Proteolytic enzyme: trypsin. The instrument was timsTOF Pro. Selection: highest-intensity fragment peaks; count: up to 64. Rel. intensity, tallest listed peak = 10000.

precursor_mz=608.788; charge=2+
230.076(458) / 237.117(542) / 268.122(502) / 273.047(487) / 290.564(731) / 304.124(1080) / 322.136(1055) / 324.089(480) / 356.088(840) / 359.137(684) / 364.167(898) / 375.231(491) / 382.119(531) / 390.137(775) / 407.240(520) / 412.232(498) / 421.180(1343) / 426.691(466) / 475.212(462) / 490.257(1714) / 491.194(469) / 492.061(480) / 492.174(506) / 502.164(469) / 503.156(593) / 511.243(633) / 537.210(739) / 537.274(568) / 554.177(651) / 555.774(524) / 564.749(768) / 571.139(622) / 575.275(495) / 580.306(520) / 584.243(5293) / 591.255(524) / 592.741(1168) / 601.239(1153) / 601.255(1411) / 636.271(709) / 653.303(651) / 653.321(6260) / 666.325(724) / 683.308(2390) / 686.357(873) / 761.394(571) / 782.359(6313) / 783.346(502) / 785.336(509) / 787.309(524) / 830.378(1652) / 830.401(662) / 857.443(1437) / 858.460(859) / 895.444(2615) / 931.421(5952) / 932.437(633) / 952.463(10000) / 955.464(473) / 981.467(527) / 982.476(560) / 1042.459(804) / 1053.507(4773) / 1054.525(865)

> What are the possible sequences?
{"YTGLEYDLSR": "very strong, 99%"}

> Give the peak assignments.
m/z 375.231: y3 +LSR
m/z 490.257: y4 +D
m/z 653.321: y5 +Y
m/z 782.359: y6 +E
m/z 895.444: y7 +L
m/z 952.463: y8 +G
m/z 1053.507: y9 +T
m/z 322.136: b3 +YTG
m/z 1042.459: b9
m/z 304.124: b3-H2O

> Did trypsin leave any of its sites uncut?
Count: 0.

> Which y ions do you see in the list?
y3, y4, y5, y6, y7, y8 and y9.

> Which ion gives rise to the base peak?
The ion at m/z 952.463 is y8, corresponding to the last 8 residues (GLEYDLSR), charge 1+.